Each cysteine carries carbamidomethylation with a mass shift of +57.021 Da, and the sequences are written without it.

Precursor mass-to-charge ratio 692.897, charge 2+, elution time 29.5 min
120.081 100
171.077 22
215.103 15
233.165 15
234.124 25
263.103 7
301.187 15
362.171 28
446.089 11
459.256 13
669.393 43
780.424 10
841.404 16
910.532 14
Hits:
  VDFILQPLGTGPK | 0.99
Bonds covered: 6 of 12
Protein's organism: Equus caballus
Measured neutral mass: 1383.779 Da
Labelled peaks: 120.081 Imm-F, 215.103 b2, 263.103 int(DF), 301.187 y3, 362.171 b3, 459.256 y5, 669.393 y7, 780.424 y8-NH3, 910.532 y9

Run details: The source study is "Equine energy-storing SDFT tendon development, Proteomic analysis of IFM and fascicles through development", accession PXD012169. Material from Equus caballus was analysed. Experimental condition: material: superficial digital flexor tendon fascicles; time: 0 days (not weight-bearing). The proteins were cleaved with trypsin. Instrument: Q Exactive.